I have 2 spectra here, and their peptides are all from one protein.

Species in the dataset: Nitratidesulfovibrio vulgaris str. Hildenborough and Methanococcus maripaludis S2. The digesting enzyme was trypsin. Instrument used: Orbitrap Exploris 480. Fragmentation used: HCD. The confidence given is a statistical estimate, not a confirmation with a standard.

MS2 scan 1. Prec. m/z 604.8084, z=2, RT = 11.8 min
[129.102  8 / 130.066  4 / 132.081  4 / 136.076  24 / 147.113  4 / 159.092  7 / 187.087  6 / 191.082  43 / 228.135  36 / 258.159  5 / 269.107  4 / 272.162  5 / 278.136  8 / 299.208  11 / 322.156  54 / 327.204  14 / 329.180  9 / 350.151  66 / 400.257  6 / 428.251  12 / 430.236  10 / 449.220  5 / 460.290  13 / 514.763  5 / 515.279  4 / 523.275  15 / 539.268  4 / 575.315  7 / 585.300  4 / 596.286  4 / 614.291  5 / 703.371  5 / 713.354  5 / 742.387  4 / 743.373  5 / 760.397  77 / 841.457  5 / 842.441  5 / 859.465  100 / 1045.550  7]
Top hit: YWVGQDGKQK [0.99]
Assignments: 859.465 y8; 760.397 y7; 350.151 b2; 322.156 a2; 136.076 immonium Y; 523.275 y9^2; 460.290 y4; 430.236 y8^2; 129.102 y1-H2O; 159.092 immonium W; 575.315 y5; 1045.550 y9; 743.373 y7-NH3; 842.441 y8-NH3; 703.371 y6; 449.220 b3; 841.457 y8-H2O; 514.763 y9-NH3^2; 742.387 y7-H2O; 147.113 y1

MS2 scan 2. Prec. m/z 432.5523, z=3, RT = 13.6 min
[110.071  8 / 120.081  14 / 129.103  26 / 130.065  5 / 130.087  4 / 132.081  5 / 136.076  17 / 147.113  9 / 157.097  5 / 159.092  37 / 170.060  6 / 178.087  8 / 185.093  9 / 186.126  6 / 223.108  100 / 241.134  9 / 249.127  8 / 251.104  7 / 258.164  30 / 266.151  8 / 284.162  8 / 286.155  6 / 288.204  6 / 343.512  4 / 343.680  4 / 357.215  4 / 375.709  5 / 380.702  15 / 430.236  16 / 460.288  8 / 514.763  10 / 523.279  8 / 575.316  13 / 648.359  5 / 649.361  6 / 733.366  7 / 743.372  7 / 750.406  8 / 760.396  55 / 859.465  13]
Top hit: SYWVGQDGKQK [0.99]
Assignments: 223.108 a2; 760.396 y7; 159.092 immonium W; 129.103 y1-H2O; 136.076 immonium Y; 430.236 y8^2; 380.702 y7^2; 575.316 y5; 859.465 y8; 514.763 y9-NH3^2; 147.113 y1; 523.279 y9^2; 460.288 y4; 251.104 b2; 743.372 y7-NH3; 186.126 internal GK; 286.155 internal WV; 157.097 internal VG; 130.087 y1-NH3; 343.680 y6-NH3^2

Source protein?
Large ribosomal subunit protein eL15 (rpl15e, P61370, Methanococcus maripaludis).

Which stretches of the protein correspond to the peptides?
SYWVGQDGKQK (116-126), YWVGQDGKQK (117-126).

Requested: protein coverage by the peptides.
They cover 11 of 194 residues (6%).